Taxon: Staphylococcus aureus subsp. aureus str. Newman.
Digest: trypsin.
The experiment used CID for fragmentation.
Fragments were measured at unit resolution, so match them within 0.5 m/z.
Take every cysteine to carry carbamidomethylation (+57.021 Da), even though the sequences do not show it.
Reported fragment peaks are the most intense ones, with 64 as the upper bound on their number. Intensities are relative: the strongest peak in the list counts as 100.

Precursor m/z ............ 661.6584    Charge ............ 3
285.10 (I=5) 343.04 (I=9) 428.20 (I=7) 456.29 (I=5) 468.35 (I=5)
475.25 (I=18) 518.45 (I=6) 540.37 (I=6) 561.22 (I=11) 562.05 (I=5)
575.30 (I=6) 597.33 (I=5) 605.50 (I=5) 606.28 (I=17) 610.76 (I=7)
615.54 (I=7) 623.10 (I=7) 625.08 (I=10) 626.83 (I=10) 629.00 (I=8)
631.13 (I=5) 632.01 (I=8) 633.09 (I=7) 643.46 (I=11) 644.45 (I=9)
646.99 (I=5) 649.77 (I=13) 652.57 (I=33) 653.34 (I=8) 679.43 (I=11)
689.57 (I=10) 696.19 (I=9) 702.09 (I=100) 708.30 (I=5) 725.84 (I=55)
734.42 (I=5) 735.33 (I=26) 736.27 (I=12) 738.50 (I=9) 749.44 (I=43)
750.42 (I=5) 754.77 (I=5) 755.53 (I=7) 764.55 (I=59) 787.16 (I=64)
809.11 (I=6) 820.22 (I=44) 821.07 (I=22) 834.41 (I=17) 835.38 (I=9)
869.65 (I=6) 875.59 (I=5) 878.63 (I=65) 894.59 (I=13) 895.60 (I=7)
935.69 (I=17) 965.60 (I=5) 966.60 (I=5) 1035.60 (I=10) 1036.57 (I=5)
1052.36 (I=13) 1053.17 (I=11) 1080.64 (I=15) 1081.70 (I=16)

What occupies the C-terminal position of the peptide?
The residue is arginine (R).

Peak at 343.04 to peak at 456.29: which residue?
The spacing of 113.25 matches leucine or isoleucine (L/I), whose residue mass is 113.08.

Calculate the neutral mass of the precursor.
1981.953 Da. Working: subtract the proton mass 1.00728 from the m/z, then multiply by 3.

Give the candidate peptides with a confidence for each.
LNDLGLTGHDIVEMDGQR
Confidence in the match: almost certain

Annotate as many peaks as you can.
y2-H2O = 285.10 | b3 = 343.04 | b4 = 456.29 | y4 = 475.25 | b11 2+ = 575.30 | y5 = 606.28 | b12 2+ = 625.08 | y11 2+ = 629.00 | y12 2+ = 679.43 | b13 2+ = 689.57 | y6 = 735.33 | y6 isotope = 736.27 | y14 2+ = 764.55 | y7 = 834.41 | y7 isotope = 835.38 | y16 2+ = 878.63 | y17 2+ = 935.69

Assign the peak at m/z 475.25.
m/z 475.25 = y4; the last 4 residues (DGQR), charge 1+.

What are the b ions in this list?
b3, b4, b11, b12 and b13.

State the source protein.
VOC family protein (G0Z31_05545, A0AAP6W6A0), residues 90 to 107; the same sequence is also encoded elsewhere (other genes: 1).

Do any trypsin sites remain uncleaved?
Zero missed sites.